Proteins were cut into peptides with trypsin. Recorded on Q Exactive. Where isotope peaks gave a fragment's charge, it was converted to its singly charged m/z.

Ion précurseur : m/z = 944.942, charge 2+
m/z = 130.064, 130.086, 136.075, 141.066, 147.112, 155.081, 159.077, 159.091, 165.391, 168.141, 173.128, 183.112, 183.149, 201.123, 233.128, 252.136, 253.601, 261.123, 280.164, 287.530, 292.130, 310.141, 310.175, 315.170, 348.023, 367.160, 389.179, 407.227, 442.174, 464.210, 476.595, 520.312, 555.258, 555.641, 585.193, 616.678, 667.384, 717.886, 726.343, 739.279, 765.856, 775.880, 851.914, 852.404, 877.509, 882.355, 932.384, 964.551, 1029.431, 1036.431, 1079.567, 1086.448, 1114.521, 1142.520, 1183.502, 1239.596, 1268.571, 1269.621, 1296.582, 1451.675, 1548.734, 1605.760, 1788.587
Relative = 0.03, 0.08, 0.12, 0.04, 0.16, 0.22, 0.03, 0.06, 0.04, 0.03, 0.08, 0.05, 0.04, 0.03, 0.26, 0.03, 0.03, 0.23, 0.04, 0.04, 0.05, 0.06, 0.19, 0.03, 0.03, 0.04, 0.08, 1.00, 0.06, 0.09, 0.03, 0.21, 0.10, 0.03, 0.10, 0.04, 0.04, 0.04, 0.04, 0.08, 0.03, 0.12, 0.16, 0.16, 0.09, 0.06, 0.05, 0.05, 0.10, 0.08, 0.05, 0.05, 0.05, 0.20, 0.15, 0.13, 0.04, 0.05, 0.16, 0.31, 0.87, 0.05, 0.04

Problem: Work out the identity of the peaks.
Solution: y1 +K 147.112; y2 +Y 310.175; y3 +P 407.227; y4 +L 520.312; y5 +F 667.384; y7 +PL 877.509; y8 +S 964.551; y9 +D 1079.567; y10 +C(cam) 1239.596; y12 +PD 1451.675; y12^2 726.343; y13 +P 1548.734; y14 +G 1605.760; y15^2 +P 851.914; y1-NH3 130.086; y13-H2O^2 765.856; a2 159.077; internal-PG 155.081; internal-PY-CO 233.128; internal-PY 261.123; internal-PPD 310.141; internal-GPPD 367.160; internal-PGPPD 464.210; internal-PPDC(cam)D 585.193; imm(Y) 136.075

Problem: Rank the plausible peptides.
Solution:
1. GEPGPPDC(cam)DSPLFLPYK, probability 99%

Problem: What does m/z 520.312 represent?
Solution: m/z 520.312 corresponds to y4, i.e. the last 4 residues (LPYK), charge 1+.

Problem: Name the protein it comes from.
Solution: Ribosome-binding protein 1 (Rrbp1, F1M853), residues 685 to 701.

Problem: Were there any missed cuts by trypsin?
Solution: There are none.